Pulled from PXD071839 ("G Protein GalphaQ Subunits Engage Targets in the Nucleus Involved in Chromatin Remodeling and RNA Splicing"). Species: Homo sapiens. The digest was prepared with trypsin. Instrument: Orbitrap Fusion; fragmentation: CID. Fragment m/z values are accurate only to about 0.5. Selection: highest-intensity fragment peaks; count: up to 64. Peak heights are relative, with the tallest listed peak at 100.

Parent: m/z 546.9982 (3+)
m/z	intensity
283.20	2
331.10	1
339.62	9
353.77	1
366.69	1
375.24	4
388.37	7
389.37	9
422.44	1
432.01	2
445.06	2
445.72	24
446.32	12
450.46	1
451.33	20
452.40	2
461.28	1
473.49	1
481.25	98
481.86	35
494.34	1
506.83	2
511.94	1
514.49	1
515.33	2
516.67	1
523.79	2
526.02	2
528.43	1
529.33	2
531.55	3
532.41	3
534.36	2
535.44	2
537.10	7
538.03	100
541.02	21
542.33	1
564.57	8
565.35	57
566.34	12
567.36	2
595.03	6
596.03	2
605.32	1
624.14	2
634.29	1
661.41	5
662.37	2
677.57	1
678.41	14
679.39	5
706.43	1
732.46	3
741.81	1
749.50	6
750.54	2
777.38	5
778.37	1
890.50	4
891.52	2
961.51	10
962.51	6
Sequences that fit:
#1 (tmtpro)-LC(cam)QALAINK(tmtpro) - 99%
Modifications: a TMTpro tag on the N-terminus, carbamidomethylation on C2 and a TMTpro tag on K9
Elemental formula: C60[13C]14H129N15[15N]4O19S
Theoretical neutral mass: 1637.9784 Da
Mass error: -3.4 ppm
Backbone bonds with an ion: 6 of 8
Source protein: DNA-3-methyladenine glycosylase (MPG, P29372)
Residues whose order the peaks leave open: L1-C2, Q3-A4
Peak annotations: y1 (451.33) | y2 (565.35) | y3 (678.41) | y3 2+ (339.62) | y4 (749.50) | y4 2+ (375.24) | y7 2+ (531.55) | b4 (777.38) | b4 2+ (389.37) | b5 (890.50) | b5 2+ (445.72) | b6 (961.51) | b6 2+ (481.25) | b7 2+ (538.03) | b8 2+ (595.03) | y3-NH3 (661.41) | y4-NH3 (732.46) | parent-H2O 3+ (541.02) | y1 isotope (452.40) | y2 isotope (566.34) | y3-NH3 isotope (662.37) | y3 isotope (679.39) | y4 isotope (750.54) | b4 isotope (778.37) | b5 isotope (891.52) | b6 isotope (962.51)